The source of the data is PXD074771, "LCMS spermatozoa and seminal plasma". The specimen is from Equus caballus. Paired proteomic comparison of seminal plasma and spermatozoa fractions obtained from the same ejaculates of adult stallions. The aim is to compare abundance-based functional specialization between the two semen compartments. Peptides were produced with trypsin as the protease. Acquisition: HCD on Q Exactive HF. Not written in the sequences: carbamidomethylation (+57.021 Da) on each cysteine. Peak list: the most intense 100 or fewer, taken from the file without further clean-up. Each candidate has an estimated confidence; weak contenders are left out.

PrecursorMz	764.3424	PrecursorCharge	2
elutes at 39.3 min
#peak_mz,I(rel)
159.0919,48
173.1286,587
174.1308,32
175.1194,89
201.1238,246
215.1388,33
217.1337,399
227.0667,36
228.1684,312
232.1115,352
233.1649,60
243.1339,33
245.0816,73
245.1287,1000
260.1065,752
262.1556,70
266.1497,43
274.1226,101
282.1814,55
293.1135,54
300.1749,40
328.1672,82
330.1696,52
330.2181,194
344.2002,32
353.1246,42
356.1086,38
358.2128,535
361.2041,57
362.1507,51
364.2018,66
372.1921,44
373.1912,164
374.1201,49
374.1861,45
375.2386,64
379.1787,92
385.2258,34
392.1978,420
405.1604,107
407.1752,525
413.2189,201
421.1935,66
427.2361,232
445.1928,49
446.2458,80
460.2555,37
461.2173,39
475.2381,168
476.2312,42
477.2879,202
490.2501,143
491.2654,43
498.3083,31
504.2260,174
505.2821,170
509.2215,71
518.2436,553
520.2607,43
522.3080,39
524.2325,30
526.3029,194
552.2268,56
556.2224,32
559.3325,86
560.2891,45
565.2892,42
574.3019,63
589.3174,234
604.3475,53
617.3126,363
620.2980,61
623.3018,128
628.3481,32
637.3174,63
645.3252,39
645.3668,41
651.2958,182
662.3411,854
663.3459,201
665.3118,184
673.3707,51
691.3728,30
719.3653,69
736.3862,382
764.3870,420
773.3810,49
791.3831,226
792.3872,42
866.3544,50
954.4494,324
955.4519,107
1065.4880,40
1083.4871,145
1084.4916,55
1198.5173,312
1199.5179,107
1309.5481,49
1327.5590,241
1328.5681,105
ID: SLEDEYEPGFWR (very strong)
PTMs: none
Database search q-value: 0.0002
Protein: Lipocalin 8 (LCN8, F6VYZ0)
Observed mass: 1526.670 Da
Order not fixed by the main ion series: S1-L2, G9-F10
Annotation: Imm-W = 159.09; a2 = 173.13; a2 M+1 = 174.13; y1 = 175.12; b2 = 201.12; b3 = 330.17; int EDE-H2O = 356.11; y2 = 361.20; int EDE = 374.12; b4 = 445.19; b5-H2O = 556.22; y4 = 565.29; y5 = 662.34; y5 M+1 = 663.35; y6-H2O = 773.38; y6 = 791.38; y6 M+1 = 792.39; b7 = 866.35; y7 = 954.45; y7 M+1 = 955.45; y8-H2O = 1065.49; y8 = 1083.49; y8 M+1 = 1084.49; y9 = 1198.52; y9 M+1 = 1199.52; y10-H2O = 1309.55; y10 = 1327.56; y10 M+1 = 1328.57